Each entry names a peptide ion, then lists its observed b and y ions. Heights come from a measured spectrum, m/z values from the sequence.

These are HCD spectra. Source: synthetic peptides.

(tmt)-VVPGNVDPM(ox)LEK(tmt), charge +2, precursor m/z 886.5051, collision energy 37
329.239[100.0] (b1)
376.276[25.5] (y1)
428.307[90.4] (b2)
505.318[11.7] (y2)
525.360[1.1] (b3)
582.381[3.2] (b4)
618.402[11.7] (y3)
672.855[1.1] (y10^2+)
696.424[10.6] (b5)
795.493[5.3] (b6)
862.491[21.3] (y5)
910.520[37.2] (b7)
977.518[2.1] (y6)
1344.703[5.3] (y10)

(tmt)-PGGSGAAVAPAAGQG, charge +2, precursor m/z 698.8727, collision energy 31
204.098[23.0] (y2)
261.119[14.0] (y3)
332.156[12.0] (y4)
384.244[2.0] (b2)
441.266[3.0] (b3)
500.246[75.0] (y6)
528.298[4.0] (b4)
571.283[17.0] (y7)
585.319[3.0] (b5)
656.357[21.0] (b6)
727.394[50.0] (b7)
826.462[64.0] (b8)
897.499[100.0] (b9)
1065.589[6.0] (b11)
1136.626[4.0] (b12)

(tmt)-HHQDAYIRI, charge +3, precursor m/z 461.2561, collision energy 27
252.648[34.0] (b2^2+)
288.203[14.0] (y2)
316.677[80.0] (b3^2+)
367.229[100.0] (b1)
374.190[86.0] (b4^2+)
401.287[22.0] (y3)
409.709[26.0] (b5^2+)
439.740[9.0] (y7^2+)
491.241[15.0] (b6^2+)
504.288[86.0] (b2)
508.270[51.0] (y8^2+)
564.350[34.0] (y4)
635.388[48.0] (y5)
750.414[83.0] (y6)
878.473[34.0] (y7)

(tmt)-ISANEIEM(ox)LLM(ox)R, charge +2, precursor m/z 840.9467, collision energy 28
175.119[36.0] (y1)
322.154[6.0] (y2)
343.254[100.0] (b1)
430.286[24.0] (b2)
435.238[5.0] (y3)
501.323[18.0] (b3)
548.323[2.0] (y4)
615.366[11.0] (b4)
695.358[14.0] (y5)
744.409[30.0] (b5)
824.400[6.0] (y6)
857.493[15.0] (b6)
937.485[6.0] (y7)
986.536[19.0] (b7)
1133.571[4.0] (b8)
1180.570[4.0] (y9)
1246.655[5.0] (b9)
1251.607[3.0] (y10)
1338.639[11.0] (y11)
1359.739[4.0] (b10)
1506.775[2.0] (b11)

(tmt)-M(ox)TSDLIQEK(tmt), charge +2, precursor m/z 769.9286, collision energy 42
376.276[100.0] (y1)
377.206[14.0] (b1)
478.253[3.0] (b2)
505.318[44.0] (y2)
633.377[54.0] (y3)
680.312[12.0] (b4)
746.461[22.0] (y4)
793.396[4.0] (b5)
859.545[26.0] (y5)
906.480[2.0] (b6)
974.572[7.0] (y6)
1061.604[30.0] (y7)
1162.652[8.0] (y8)

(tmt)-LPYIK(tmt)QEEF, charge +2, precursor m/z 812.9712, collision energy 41
166.086[4.0] (y1)
343.254[100.0] (b1)
440.307[10.0] (b2)
537.360[5.0] (b5^2+)
601.389[4.0] (b6^2+)
603.370[36.0] (b3)
641.848[2.0] (y8^2+)
665.910[8.0] (b7^2+)
716.454[23.0] (b4)
909.488[44.0] (y5)
1022.572[24.0] (y6)
1185.635[12.0] (y7)
1282.688[61.0] (y8)

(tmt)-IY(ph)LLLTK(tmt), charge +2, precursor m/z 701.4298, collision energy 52
343.254[100.0] (b1)
376.276[34.0] (y1)
477.323[36.0] (y2)
586.284[82.0] (b2)
590.407[14.0] (y3)
699.368[29.0] (b3)
703.492[6.0] (y4)
812.452[8.0] (b4)
925.536[3.0] (b5)

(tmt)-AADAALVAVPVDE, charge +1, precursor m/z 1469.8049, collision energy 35
263.087[1.0] (y2)
301.207[10.0] (b1)
372.244[8.0] (b2)
459.209[5.0] (y4)
487.271[57.0] (b3)
558.308[39.0] (b4)
629.346[100.0] (b5)
742.430[98.0] (b6)
841.498[69.0] (b7)
912.535[54.0] (b8)
1011.604[6.0] (b9)

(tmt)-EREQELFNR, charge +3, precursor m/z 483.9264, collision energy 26
175.119[35.0] (y1)
258.161[14.0] (b2^2+)
289.162[5.0] (y2)
322.682[20.0] (b3^2+)
359.213[4.0] (b1)
386.711[5.0] (b4^2+)
436.230[33.0] (y3)
451.232[43.0] (b5^2+)
507.775[41.0] (b6^2+)
546.283[5.0] (y8^2+)
549.314[38.0] (y4)
581.309[50.0] (b7^2+)
638.330[100.0] (b8^2+)
678.357[12.0] (y5)
806.416[12.0] (y6)

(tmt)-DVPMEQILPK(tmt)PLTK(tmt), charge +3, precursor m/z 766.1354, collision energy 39
345.197[100.0] (b1)
376.276[24.5] (y1)
444.266[91.5] (b2)
477.323[19.2] (y2)
522.863[5.3] (y5^2+)
541.318[5.3] (b3)
571.389[98.9] (y6^2+)
590.407[5.3] (y3)
627.931[24.5] (y7^2+)
672.359[24.5] (b4)
687.460[85.1] (y4)
748.502[5.3] (y9^2+)
801.401[24.5] (b5)
805.473[16.0] (b10^2+)
813.024[2.1] (y10^2+)
878.544[1.1] (y11^2+)
910.541[2.1] (b12^2+)
927.070[14.9] (y12^2+)
929.460[38.3] (b6)
976.605[2.1] (y13^2+)
1042.544[18.1] (b7)
1141.771[28.7] (y6)
1155.628[11.7] (b8)
1254.855[5.3] (y7)

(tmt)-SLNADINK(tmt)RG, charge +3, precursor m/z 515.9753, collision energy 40
232.140[2.0] (y2)
295.203[3.0] (y3^2+)
317.202[13.0] (b1)
352.224[3.0] (y4^2+)
408.766[100.0] (y5^2+)
430.286[11.0] (b2)
466.280[2.0] (y6^2+)
501.798[9.0] (y7^2+)
544.329[17.0] (b3)
558.820[5.0] (y8^2+)
615.366[15.0] (b4)
657.893[2.0] (b8^2+)
703.441[2.0] (y4)
730.393[49.0] (b5)
816.525[2.0] (y5)
843.477[2.0] (b6)
931.552[2.0] (y6)
957.520[2.0] (b7)
1002.589[1.0] (y7)
1116.632[2.0] (y8)